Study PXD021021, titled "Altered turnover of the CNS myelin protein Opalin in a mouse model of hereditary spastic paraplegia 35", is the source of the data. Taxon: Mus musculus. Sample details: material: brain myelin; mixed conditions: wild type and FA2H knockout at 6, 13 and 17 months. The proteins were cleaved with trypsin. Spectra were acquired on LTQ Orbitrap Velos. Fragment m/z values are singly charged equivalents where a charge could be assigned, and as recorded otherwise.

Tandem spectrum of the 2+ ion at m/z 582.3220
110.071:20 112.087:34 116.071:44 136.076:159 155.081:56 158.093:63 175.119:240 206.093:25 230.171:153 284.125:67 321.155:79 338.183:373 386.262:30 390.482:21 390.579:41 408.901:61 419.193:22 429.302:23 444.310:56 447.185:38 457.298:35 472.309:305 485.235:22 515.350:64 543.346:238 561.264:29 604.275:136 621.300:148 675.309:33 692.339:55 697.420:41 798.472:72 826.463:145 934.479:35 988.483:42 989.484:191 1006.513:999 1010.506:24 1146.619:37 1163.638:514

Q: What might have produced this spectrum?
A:
  NK(tmt)APGEYR 98%

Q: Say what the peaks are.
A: 112.087 is immonium R-NH3, 136.076 is immonium Y, 155.081 is PG internal, 158.093 is y1-NH3+, 175.119 is y1+, 230.171 is cleaved tag, 284.125 is PGE internal, 321.155 is y2-NH3+, 338.183 is y2+, 429.302 is K(tmt)A internal, 444.310 is a2+, 447.185 is PGEY internal, 472.309 is b2+, 515.350 is a3+, 543.346 is b3+, 604.275 is y5-NH3+, 621.300 is y5+, 675.309 is y6-NH3+, 692.339 is y6+, 697.420 is b5+, 798.472 is a6+, 826.463 is b6+, 1163.638 is p+

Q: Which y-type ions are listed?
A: y1, y2, y5 and y6.